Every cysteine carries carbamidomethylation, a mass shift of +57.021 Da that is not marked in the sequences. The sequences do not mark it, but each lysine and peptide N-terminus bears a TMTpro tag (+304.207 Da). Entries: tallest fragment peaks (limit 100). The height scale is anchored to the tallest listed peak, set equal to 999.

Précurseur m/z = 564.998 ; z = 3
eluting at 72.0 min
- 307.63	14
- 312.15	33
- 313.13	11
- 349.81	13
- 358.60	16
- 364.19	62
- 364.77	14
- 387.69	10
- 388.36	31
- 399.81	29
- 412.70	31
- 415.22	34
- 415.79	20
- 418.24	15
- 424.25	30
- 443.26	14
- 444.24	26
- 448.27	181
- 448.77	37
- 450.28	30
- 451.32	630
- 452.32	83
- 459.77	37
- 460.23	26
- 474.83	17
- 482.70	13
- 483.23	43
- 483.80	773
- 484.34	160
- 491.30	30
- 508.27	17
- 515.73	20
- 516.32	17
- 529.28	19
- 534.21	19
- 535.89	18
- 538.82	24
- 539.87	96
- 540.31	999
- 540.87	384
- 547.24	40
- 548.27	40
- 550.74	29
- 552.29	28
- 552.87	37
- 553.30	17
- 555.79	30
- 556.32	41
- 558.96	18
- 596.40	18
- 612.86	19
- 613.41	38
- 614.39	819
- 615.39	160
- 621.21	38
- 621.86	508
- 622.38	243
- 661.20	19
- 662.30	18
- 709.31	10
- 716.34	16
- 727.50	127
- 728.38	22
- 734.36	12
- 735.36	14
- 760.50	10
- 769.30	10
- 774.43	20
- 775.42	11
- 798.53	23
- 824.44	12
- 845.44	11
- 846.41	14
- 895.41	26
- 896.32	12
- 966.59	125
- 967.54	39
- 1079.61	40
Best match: YIDQAALYK - confident, 99%
Calculated monoisotopic mass: 1691.9744 Da; Bonds covered: 5 of 8; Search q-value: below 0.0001; Residues whose order the peaks leave open: Y1-Q4
Annotation:
| m/z | ion |
|---|---|
| 399.81 | y4 2+ |
| 412.70 | b4 2+ |
| 448.27 | b5 2+ |
| 451.32 | y1 |
| 452.32 | y1 isotope |
| 483.80 | b6 2+ |
| 540.31 | b7 2+ |
| 614.39 | y2 |
| 615.39 | y2 isotope |
| 621.86 | b8 2+ |
| 727.50 | y3 |
| 728.38 | y3 isotope |
| 798.53 | y4 |
| 895.41 | b5 |
| 896.32 | b5 isotope |
| 966.59 | b6 |
| 967.54 | b6 isotope |
| 1079.61 | b7 |

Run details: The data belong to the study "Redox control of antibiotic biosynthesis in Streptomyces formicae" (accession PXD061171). The sample under study is from Streptomyces formicae. Sample details: material: whole-cell biomass; medium: SFM agar; time: 5 days growth. Digestion: trypsin. The peptide ions were fragmented by CID; the mass spectrometer was Orbitrap Eclipse. Fragment masses are of low resolution, good to about 0.5 m/z.